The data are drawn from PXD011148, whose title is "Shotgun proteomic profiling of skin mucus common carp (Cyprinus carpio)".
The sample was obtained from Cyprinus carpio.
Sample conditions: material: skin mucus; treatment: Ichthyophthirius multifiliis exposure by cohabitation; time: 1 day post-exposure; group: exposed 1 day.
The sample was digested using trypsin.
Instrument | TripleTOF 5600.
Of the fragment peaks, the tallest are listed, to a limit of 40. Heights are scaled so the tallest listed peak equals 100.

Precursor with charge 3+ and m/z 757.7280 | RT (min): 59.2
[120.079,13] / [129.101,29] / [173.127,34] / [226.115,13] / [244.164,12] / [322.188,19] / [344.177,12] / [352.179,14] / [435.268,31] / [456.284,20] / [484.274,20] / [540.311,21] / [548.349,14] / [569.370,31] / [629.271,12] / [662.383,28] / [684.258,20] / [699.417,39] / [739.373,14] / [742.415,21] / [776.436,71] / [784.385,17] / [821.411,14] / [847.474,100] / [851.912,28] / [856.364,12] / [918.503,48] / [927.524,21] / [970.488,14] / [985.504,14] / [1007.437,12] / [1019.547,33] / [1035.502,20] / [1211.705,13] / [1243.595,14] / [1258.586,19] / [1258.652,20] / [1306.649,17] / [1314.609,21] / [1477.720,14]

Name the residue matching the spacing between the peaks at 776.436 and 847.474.
The spacing comes out at 71.038. That corresponds to alanine (A), residue mass 71.037.

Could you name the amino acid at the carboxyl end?
Arginine [R].

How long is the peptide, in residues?
The peptide is 21 residues long.

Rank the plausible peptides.
- LKVEVPQGNGDDTAANNILFR (prob. 99%)

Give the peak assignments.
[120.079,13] immonium F / [129.101,29] ? / [173.127,34] ? / [226.115,13] ? / [244.164,12] ? / [322.188,19] y2 / [344.177,12] ? / [352.179,14] ? / [435.268,31] y3 / [456.284,20] ? / [484.274,20] ? / [540.311,21] ? / [548.349,14] y4 / [569.370,31] b5 / [629.271,12] ? / [662.383,28] ? / [684.258,20] ? / [699.417,39] ? / [739.373,14] b15-18^2+ / [742.415,21] ? / [776.436,71] y6 / [784.385,17] ? / [821.411,14] ? / [847.474,100] y7 / [851.912,28] y16^2+ / [856.364,12] ? / [918.503,48] y8 / [927.524,21] ? / [970.488,14] ? / [985.504,14] ? / [1007.437,12] ? / [1019.547,33] y9 / [1035.502,20] ? / [1211.705,13] ? / [1243.595,14] ? / [1258.586,19] ? / [1258.652,20] ? / [1306.649,17] y12 / [1314.609,21] ? / [1477.720,14] y14

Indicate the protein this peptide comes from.
Uncharacterized protein (A0A9R1SM76), residues 178 to 198; the same sequence is also encoded elsewhere (other genes: 1).

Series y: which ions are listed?
y2, y3, y4, y6, y7, y8, y9, y12, y14 and y16.

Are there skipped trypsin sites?
missed=1; after K2.